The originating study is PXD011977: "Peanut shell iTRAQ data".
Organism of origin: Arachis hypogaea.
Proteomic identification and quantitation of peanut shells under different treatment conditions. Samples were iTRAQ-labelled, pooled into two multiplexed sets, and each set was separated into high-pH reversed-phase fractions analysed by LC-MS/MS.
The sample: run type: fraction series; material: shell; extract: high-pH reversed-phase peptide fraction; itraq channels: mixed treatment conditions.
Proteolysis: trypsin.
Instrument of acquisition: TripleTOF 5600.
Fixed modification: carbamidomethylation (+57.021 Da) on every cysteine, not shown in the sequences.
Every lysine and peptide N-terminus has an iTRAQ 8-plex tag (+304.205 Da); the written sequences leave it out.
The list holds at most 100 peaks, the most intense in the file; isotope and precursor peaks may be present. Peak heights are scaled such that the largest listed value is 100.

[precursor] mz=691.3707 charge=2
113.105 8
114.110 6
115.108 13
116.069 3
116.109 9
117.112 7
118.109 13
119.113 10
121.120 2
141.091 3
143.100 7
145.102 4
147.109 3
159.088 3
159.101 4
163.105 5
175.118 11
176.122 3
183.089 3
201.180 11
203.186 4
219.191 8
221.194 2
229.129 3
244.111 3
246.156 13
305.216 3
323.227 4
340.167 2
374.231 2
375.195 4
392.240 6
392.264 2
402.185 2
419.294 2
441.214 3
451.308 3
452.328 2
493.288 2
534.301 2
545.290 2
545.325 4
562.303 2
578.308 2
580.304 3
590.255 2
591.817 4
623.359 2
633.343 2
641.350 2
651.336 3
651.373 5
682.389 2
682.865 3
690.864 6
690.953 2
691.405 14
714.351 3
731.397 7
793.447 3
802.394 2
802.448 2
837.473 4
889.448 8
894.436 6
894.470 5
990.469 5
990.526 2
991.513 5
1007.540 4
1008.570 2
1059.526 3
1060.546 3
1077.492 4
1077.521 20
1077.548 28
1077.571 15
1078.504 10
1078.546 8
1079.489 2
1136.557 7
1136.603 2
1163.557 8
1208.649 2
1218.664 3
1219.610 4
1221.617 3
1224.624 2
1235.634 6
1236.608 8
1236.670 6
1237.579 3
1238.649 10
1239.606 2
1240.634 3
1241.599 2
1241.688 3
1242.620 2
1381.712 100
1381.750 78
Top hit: STSAWGIEAR [0.90]
Mods: only the fixed ones; Formula: C53[13C]7H96N17[15N]O19; Calculated monoisotopic mass: 1380.7304 Da; Precursor mass error: -2.6 ppm; Matched intensity: 23%; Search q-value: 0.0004
Fragment assignments:
y2+ 246.156
reporter ion 118.109
reporter ion 115.108
y1+ 175.118
reporter ion 119.113
reporter ion 116.109
reporter ion 113.105
y8+ 889.448
y6+ 731.397
reporter ion 117.112
reporter ion 114.110
b1+ 392.240
b6+ 894.470
b4+ 651.373
b7+ 1007.540
y3+ 375.195
y6-NH3+ 714.351
Imm-W 159.088
y2-NH3+ 229.129
precursor-NH3++ 682.865
y1+ M+1 176.122
reporter ion 121.120
b4-H2O+ 633.343
b3-H2O+ 562.303
b8+ 1136.603
b2+ 493.288